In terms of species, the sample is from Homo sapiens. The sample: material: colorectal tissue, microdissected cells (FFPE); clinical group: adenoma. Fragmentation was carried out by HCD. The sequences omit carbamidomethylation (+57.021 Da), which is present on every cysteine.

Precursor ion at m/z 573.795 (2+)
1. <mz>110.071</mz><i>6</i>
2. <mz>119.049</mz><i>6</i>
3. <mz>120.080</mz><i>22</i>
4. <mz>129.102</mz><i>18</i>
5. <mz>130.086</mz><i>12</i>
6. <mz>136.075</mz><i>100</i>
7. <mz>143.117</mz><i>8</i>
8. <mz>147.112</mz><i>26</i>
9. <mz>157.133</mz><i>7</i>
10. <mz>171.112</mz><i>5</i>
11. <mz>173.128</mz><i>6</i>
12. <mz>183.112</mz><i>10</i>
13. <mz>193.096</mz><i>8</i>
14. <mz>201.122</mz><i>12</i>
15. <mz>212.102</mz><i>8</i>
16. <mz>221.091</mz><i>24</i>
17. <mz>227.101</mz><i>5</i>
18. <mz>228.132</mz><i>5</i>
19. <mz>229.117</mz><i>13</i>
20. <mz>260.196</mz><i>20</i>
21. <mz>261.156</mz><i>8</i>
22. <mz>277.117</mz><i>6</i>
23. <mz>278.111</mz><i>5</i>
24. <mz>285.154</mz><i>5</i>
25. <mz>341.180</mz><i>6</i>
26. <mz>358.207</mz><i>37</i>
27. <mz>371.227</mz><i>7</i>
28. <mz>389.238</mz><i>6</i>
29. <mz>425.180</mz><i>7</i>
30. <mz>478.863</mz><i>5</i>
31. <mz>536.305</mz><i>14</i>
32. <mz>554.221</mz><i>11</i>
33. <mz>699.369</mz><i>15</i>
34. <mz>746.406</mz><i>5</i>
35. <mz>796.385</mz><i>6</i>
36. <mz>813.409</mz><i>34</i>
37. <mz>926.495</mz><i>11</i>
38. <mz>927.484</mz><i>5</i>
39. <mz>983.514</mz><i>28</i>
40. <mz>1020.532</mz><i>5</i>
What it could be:
- YGINYFEIK - near certain
PTMs: none
Chemical formula: C56H79N11O15
Matched intensity: 75%
Bonds covered: 8 of 8
Species: Homo sapiens
Measured neutral mass: 1145.575 Da
Order not shown by the fragments: none
Labelled peaks: 120.080 = imm. F; 129.102 = y1-H2O; 130.086 = y1-NH3; 136.075 = imm. Y; 143.117 = int GI-CO; 147.112 = y1; 171.112 = int GI; 193.096 = a2; 221.091 = b2; 228.132 = int IN; 260.196 = y2; 277.117 = int FE; 278.111 = int NY; 285.154 = int GIN; 341.180 = y5-H2O++; 371.227 = y3-H2O; 389.238 = y3; 425.180 = int NYF; 536.305 = y4; 554.221 = int NYFE; 699.369 = y5; 796.385 = y6-NH3; 813.409 = y6; 926.495 = y7; 983.514 = y8